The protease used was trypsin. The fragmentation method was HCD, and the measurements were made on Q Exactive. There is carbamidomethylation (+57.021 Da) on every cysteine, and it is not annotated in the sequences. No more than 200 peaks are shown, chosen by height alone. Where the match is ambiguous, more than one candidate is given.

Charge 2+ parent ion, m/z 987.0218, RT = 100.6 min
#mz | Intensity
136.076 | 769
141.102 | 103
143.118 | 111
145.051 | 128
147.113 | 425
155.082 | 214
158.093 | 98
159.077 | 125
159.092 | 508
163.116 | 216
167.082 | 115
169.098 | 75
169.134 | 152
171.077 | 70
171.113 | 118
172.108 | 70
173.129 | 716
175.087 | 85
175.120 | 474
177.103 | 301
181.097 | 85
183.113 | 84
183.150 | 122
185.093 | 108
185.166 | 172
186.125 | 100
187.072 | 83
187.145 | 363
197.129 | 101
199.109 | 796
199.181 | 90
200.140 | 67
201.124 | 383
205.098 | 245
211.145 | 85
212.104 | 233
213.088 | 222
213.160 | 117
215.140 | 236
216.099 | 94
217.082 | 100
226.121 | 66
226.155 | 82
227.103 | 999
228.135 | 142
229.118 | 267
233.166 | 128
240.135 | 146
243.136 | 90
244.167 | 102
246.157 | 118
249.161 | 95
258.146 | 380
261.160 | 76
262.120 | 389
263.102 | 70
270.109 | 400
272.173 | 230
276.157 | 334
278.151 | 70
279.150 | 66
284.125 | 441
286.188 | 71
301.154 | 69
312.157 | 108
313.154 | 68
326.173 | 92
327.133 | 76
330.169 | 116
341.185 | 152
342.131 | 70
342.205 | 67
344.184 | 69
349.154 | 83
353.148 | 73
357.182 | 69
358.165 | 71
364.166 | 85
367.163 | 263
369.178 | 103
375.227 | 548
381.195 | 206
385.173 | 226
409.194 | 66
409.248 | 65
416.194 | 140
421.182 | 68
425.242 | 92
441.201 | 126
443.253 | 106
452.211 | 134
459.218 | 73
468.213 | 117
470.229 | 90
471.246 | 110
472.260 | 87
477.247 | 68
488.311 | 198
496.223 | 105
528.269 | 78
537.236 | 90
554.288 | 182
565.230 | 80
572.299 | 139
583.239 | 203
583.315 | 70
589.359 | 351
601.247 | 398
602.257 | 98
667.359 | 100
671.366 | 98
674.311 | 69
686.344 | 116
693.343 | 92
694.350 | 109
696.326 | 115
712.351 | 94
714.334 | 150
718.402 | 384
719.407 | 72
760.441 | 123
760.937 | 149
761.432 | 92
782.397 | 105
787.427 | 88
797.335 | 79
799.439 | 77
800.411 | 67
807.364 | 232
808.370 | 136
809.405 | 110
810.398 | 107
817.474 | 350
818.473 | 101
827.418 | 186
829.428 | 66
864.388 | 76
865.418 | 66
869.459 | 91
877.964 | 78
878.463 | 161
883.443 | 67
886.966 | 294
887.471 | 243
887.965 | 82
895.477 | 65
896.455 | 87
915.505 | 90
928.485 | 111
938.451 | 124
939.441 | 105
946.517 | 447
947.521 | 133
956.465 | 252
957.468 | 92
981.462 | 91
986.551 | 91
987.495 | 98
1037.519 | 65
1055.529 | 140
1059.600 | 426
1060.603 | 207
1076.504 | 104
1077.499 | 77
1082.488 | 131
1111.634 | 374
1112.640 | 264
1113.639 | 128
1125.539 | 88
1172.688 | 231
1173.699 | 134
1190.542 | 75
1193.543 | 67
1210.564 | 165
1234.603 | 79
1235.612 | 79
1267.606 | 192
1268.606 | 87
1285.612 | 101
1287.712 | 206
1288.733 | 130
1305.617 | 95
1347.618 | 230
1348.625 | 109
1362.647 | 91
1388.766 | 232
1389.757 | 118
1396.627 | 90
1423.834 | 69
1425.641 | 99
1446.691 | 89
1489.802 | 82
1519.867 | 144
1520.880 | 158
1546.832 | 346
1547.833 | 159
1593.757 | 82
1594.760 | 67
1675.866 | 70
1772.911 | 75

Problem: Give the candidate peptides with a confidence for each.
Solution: SLPEGTTDLLEVETIVEK (99%)

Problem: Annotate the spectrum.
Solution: 147.113 [y1]; 276.157 [y2]; 375.227 [y3]; 488.311 [y4]; 589.359 [y5]; 718.402 [y6]; 817.474 [y7]; 946.517 [y8]; 1059.600 [y9]; 1172.688 [y10]; 1287.712 [y11]; 1388.766 [y12]; 1489.802 [y13]; 1546.832 [y14]; 1675.866 [y15]; 886.966 [y16++]; 201.124 [b2]; 686.344 [b7]; 258.146 [y2-H2O]; 829.428 [y15-H2O++]; 877.964 [y16-H2O++]; 183.113 [b2-H2O]; 173.129 [a2]; 284.125 [int PEG]; 312.157 [int TDL-H2O]; 326.173 [int ETI-H2O]; 330.169 [int TDL]; 342.205 [int DLL]; 344.184 [int ETI]; 358.165 [int EVE]; 385.173 [int PEGT]; 443.253 [int TDLL]; 471.246 [int DLLE]; 601.247 [int PEGTTD]; 719.407 [y6 M+1]; 818.473 [y7 M+1]; 878.463 [y16-H2O++ M+1]; 887.471 [y16++ M+1]; 887.965 [y16++ M+2]; 947.521 [y8 M+1]; 1060.603 [y9 M+1]; 1173.699 [y10 M+1]; 1547.833 [y14 M+1]

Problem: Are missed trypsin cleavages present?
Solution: No missed cleavages.

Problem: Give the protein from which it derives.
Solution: Universal stress protein (KsCSTR_06950, Q1PZP3, Kuenenia stuttgartiensis), residues 73 to 90; number of other genes with the same peptide: 1.